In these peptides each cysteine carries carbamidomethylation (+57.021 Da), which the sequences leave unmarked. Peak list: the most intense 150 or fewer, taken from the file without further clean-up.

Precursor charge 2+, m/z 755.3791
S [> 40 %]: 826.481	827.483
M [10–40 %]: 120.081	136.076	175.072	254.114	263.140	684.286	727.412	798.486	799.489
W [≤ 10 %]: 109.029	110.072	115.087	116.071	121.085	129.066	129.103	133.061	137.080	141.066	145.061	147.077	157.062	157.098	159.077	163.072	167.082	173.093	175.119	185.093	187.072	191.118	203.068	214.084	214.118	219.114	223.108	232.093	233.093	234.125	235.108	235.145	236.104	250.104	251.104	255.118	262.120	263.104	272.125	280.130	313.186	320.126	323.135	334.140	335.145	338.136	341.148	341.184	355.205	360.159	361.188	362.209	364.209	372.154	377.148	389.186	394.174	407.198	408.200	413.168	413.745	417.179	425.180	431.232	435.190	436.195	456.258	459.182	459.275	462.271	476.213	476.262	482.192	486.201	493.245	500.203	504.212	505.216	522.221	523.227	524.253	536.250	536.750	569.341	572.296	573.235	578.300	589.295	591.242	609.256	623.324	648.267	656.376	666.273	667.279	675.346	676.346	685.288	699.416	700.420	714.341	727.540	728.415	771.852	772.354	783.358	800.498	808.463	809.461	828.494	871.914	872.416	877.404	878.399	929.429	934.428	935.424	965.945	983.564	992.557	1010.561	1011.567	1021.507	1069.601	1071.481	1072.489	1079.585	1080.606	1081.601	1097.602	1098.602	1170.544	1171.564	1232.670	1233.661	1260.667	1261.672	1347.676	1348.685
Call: GRLELSAVPSSYSSG
ID confidence: almost certain
Calculated monoisotopic mass: 1508.7471 Da
Matched intensity: 68%
Bond coverage: 10 of 14
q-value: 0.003
Source protein: glucose-6-phosphate 1-epimerase (At5g57330, A0A178UC08)
Position in protein: 289-303
Observed mass: 1508.744 Da
Termini: one end was not made by the enzyme
Order taken from the database: G1-E4, S14-G15
Annotation: imm Y 136.076, imm Y iso1 137.080, internal SA-H2O 141.066, y(2)-H2O 145.061, internal SS-CO 147.077, internal SS-H2O 157.062, internal PS-CO 157.098, internal SA 159.077, y(2) 163.072, internal PS-H2O 167.082, internal SS 175.072, internal PS 185.093, internal SY-CO 223.108, y(3)-H2O 232.093, internal SY-H2O 233.093, y(3) 250.104, internal SY 251.104, internal PSS-H2O 254.114, internal PSS-H2O iso1 255.118, internal PSS 272.125, internal SSY-H2O 320.126, internal SSY 338.136, b(7)-H2O²⁺ 355.205, b(7)²⁺ 364.209, y(4) 413.168, b(8)²⁺ 413.745, internal PSSY 435.190, internal PSSY iso1 436.195, b(4) 456.258, b(9)²⁺ 462.271, y(5)-H2O 482.192, y(5) 500.203, internal PSSYS 522.221, internal PSSYS iso1 523.227, b(5) 569.341, internal PSSYSS 609.256, b(6) 656.376, y(7)-H2O 666.273, y(7)-H2O iso1 667.279, y(7) 684.286, y(7) iso1 685.288, a(7) 699.416, a(7) iso1 700.420, b(7) 727.412, b(7) iso1 728.415, y(8) 783.358, a(8) 798.486, a(8) iso1 799.489, a(8) iso2 800.498, b(8)-H2O 808.463, b(8)-H2O iso1 809.461, b(8) 826.481, b(8) iso1 827.483, b(8) iso2 828.494, b(10)-H2O 992.557, b(10) 1010.561, b(10) iso1 1011.567, a(11) 1069.601, b(11)-H2O 1079.585, b(11) 1097.602, b(11) iso1 1098.602, a(12) 1232.670, b(12) 1260.667, b(12) iso1 1261.672

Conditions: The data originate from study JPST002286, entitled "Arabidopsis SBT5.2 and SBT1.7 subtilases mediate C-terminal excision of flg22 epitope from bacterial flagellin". Recorded for this sample: organism: Arabidopsis thaliana; strain: Columbia; material: submerged culture medium; genotype: wild type; medium: B5 liquid medium with 1% sucrose; extract: Lys-C/trypsin digest. Digestion was done with trypsin. Mass spectrometer Q Exactive, fragmentation HCD.